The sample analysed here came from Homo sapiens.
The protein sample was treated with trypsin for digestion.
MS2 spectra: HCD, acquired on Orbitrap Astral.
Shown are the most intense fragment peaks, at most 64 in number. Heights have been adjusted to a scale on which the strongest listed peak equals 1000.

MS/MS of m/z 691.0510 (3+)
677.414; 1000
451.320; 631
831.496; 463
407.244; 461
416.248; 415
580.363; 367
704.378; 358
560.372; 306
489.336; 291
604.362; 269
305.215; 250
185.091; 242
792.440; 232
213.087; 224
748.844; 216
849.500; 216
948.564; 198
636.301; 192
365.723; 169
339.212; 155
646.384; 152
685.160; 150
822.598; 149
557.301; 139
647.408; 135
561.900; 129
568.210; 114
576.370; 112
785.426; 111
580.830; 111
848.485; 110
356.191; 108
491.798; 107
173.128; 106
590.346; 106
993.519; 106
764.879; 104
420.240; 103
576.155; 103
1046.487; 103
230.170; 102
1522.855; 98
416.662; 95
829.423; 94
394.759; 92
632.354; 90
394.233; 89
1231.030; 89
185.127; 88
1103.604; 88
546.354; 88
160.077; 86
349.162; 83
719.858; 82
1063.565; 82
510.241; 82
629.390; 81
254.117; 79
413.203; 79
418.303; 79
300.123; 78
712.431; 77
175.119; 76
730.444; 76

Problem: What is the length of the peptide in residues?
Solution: 14 residues long.

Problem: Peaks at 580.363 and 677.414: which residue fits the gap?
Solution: With a residue mass of 97.053, proline (P) matches the gap of 97.051.

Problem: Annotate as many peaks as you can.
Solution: y1 at 451.320 | y2 at 580.363 | y3 at 677.414 | y3^2 at 339.212 | y4 at 792.440 | b2 at 489.336 | b3 at 560.372 | b4 at 647.408 | b6 at 849.500 | b7 at 948.564 | b4-18 at 629.390 | b5-18 at 730.444 | b6-18 at 831.496 | cleaved tag at 305.215

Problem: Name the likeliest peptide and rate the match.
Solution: [TMTpro]-AIASTTVETTDPEK[TMTpro] (99%)

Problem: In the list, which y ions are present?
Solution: y1, y2, y3 and y4.

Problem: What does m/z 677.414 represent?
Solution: The ion y3 gives the peak at m/z 677.414; it corresponds to the last 3 residues (PEK), charge 1+.

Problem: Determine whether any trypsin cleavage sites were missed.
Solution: None were missed.